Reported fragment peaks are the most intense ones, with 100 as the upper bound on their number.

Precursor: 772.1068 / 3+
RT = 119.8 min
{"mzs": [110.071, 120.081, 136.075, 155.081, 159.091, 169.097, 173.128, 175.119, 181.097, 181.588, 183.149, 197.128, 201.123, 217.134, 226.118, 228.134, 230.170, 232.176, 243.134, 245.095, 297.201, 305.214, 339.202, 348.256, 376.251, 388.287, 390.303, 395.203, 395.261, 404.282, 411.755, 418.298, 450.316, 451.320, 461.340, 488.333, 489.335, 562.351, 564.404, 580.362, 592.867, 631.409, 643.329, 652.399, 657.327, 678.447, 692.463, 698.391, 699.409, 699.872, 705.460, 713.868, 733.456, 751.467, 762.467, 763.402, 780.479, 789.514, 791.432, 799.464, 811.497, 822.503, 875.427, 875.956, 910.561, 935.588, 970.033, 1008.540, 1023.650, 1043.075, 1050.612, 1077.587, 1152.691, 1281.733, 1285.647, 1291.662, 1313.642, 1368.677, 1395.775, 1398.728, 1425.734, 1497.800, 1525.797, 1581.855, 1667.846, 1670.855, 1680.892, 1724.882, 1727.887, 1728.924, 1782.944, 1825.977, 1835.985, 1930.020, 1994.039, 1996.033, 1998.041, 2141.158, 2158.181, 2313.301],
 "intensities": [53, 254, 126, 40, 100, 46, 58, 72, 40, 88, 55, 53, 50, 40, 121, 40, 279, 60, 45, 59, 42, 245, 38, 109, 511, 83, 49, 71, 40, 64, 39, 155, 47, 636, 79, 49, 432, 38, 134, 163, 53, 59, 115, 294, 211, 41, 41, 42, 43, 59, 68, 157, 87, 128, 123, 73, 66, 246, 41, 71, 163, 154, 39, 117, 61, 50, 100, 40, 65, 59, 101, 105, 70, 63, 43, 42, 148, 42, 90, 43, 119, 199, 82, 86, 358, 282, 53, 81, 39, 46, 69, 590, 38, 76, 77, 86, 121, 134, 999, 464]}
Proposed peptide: unidentified

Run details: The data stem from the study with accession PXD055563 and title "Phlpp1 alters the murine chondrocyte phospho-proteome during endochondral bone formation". Species of origin: Mus musculus. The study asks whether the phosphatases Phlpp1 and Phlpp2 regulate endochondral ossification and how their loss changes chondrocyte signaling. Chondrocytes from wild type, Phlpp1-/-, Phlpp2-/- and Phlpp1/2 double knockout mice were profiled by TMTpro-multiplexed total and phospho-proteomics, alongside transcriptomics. Conditions of this sample: material: chondrocytes; extract: total protein (unenriched); fraction: 04. The enzyme used for digestion was trypsin. MS used: Orbitrap Fusion Lumos.